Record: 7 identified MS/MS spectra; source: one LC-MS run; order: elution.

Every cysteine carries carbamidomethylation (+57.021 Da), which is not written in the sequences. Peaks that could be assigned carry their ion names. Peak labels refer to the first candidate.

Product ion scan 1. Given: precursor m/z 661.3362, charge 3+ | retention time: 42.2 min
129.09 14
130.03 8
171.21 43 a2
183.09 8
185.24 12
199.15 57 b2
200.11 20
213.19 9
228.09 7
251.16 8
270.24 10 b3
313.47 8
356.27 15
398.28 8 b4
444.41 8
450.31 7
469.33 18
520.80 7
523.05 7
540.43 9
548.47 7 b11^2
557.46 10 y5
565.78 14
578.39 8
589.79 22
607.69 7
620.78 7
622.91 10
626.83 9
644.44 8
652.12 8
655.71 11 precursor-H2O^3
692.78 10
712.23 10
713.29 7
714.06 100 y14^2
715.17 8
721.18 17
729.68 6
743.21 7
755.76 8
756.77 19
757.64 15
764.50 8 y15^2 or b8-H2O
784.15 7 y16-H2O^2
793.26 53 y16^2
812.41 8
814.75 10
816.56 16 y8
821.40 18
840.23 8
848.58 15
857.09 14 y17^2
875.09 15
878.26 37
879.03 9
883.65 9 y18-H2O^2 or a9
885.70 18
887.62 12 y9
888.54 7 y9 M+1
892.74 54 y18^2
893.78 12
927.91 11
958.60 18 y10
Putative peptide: VVAQGTPEEIAASTASHTGR [firm, 99%]
Modified residues: none
Calculated mass: 1980.9865 Da
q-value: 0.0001
Taxon: Methylorubrum extorquens
Residues the ladder does not order: G5-T6, P7-I10, S13-A15, S16-R20

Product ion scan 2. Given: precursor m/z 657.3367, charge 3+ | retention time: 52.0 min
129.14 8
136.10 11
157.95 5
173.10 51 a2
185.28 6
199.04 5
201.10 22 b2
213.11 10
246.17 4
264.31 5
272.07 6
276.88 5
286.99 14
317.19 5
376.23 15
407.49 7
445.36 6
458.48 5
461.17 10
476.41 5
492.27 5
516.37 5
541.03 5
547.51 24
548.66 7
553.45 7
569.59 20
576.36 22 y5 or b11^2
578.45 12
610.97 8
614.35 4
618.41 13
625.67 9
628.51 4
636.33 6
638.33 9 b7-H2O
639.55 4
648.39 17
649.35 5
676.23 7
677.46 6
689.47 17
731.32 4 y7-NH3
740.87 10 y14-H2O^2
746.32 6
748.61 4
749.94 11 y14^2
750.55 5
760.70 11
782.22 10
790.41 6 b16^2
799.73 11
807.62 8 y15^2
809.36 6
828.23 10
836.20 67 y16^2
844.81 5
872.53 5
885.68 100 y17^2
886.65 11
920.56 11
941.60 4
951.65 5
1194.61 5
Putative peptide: TVVGDAIRPLEAGDGQESR [good, 90%]
Modified residues: none
Calculated mass: 1968.9865 Da
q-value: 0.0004
Residues the ladder does not order: T1-V2, A6-Q16, E17-R19

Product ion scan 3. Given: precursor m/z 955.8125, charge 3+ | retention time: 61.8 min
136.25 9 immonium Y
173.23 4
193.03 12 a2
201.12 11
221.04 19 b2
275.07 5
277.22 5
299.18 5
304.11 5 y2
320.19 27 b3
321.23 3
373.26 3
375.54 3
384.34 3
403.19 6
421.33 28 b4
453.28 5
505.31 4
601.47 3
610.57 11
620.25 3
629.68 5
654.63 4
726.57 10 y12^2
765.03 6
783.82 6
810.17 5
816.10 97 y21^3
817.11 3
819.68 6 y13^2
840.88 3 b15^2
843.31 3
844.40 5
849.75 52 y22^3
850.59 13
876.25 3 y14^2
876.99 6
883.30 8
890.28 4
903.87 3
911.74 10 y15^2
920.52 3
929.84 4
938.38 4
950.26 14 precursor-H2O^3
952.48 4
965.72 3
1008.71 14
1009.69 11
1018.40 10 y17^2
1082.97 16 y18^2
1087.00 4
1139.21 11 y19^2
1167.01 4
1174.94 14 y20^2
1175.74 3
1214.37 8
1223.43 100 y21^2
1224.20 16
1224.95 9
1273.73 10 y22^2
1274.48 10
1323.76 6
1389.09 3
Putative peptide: GYVTPALENVALWHERDISHSSVER [firm, 99%]
Modified residues: none
Calculated mass: 2864.4206 Da
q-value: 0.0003
Residues the ladder does not order: G1-Y2, N9-V10, H14-E15, R16-V23, E24-R25

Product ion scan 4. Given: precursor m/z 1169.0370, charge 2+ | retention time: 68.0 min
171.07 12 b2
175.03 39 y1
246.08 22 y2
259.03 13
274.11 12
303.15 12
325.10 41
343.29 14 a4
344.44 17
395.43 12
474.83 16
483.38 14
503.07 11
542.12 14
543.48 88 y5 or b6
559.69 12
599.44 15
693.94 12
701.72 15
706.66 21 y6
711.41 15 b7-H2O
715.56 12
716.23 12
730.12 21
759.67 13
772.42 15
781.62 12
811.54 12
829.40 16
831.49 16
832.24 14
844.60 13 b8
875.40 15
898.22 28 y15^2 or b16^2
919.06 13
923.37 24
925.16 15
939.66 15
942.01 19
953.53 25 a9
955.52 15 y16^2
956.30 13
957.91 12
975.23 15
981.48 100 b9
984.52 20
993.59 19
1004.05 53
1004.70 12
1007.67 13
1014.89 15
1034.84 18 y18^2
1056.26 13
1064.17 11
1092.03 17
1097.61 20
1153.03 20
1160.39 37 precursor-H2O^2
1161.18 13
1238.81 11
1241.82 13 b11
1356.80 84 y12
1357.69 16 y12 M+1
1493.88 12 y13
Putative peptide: LGVTGDWDHPYSTMAYPAEAR [firm, 99%]
Modified residues: none
Calculated mass: 2336.0532 Da
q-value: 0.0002
Taxon: Methylorubrum extorquens
Residues the ladder does not order: L1-G2, T4-G5, D6-D8, P10-Y11, S12-A15, Y16-E19

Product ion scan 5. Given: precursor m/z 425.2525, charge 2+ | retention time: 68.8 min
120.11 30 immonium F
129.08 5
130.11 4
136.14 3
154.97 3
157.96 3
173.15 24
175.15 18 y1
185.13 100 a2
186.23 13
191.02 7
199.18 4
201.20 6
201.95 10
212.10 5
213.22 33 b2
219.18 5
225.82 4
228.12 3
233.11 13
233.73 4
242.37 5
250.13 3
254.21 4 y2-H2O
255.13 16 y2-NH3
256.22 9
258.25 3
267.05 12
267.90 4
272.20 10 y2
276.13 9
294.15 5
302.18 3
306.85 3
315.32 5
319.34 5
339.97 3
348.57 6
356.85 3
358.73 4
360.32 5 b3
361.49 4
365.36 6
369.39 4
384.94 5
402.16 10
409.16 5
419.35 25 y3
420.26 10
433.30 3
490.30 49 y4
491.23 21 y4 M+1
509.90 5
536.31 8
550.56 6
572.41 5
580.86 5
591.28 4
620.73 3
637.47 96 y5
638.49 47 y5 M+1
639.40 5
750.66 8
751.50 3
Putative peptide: VLFAFPR [firm, 99%]
Modified residues: none
Calculated mass: 848.4909 Da
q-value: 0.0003
Residues the ladder does not order: V1-L2

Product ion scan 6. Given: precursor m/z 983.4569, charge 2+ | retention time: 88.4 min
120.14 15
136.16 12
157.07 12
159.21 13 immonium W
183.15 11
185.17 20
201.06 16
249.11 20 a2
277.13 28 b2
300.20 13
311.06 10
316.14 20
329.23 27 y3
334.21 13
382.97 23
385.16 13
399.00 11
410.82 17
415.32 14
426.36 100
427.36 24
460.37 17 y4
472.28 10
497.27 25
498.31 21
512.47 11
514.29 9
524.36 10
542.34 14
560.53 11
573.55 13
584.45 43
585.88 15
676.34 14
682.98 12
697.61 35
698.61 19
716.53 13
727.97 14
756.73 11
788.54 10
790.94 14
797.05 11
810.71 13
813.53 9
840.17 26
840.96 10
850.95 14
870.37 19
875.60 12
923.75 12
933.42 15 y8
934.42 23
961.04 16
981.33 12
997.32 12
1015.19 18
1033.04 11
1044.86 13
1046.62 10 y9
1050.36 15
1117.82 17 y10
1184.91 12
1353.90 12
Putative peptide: FETDADGIALATWDMPGR [good, 90%]
Modified residues: none
Calculated mass: 1964.8938 Da
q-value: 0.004
Residues the ladder does not order: F1-E2, T3-I8, A11-D14, P16-R18

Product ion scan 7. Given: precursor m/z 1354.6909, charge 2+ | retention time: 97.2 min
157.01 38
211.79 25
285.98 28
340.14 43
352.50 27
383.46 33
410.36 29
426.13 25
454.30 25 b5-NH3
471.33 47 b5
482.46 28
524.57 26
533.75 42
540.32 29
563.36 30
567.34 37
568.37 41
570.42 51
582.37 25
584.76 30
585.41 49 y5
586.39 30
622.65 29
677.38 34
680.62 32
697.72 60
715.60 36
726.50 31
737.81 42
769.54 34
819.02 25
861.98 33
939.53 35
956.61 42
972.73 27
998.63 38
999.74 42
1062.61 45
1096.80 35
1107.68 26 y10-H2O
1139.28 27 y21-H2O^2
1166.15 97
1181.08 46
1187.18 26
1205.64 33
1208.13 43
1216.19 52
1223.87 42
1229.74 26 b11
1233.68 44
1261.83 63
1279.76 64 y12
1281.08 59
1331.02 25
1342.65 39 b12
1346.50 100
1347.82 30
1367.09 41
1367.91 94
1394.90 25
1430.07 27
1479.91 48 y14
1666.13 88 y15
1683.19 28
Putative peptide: ANDLGIICSVWLSPGVIQAESVDHK [good, 90%]
Modified residues: only the fixed ones
Calculated mass: 2707.3640 Da
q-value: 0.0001
Taxon: Methylorubrum extorquens
Residues the ladder does not order: A1-G5, I6-V10, P14-E20, S21-K25

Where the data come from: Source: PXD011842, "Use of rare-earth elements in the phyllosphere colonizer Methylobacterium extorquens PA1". The origin of the sample is Methylorubrum extorquens PA1. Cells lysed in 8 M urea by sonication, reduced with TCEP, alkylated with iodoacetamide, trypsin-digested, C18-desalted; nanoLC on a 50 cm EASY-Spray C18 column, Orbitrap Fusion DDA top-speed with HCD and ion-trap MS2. The digesting enzyme was trypsin. Recorded with HCD fragmentation (instrument: Orbitrap Fusion). Fragment masses are of low resolution, good to about 0.5 m/z.